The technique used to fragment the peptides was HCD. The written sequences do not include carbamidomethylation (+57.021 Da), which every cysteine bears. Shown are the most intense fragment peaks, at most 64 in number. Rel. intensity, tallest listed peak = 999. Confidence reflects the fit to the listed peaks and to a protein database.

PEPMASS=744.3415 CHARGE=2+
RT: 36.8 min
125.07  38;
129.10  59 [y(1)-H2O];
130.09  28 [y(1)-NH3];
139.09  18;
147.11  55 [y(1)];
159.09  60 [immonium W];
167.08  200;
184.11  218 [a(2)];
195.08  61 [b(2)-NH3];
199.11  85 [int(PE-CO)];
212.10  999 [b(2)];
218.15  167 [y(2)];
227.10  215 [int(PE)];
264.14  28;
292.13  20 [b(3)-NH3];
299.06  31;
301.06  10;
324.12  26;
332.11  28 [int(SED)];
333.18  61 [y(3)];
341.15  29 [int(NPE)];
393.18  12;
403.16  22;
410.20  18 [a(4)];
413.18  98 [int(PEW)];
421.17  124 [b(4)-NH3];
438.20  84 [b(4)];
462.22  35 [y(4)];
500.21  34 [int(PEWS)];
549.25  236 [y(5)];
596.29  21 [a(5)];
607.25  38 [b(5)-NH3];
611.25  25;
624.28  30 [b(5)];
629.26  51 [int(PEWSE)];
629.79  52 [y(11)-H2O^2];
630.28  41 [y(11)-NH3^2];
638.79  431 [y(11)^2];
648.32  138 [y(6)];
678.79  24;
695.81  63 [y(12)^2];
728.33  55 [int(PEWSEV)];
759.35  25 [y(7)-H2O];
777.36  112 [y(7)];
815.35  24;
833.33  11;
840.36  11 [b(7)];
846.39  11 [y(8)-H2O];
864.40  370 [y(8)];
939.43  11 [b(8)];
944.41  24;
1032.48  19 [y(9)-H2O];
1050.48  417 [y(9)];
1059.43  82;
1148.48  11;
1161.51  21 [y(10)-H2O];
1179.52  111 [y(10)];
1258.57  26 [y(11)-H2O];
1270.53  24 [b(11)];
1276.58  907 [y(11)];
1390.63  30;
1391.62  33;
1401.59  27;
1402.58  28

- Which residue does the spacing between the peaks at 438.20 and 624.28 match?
  The gap amounts to 186.08; the matching residue is tryptophan (W) at residue mass 186.08.

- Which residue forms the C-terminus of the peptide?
  Lysine (K)

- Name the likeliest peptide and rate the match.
  PNPEWSEVSEDAK
Posterior probability: 0.99

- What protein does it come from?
  MAP kinase-activated protein kinase 3 (MAPKAPK3, Q16644), residues 266 to 278.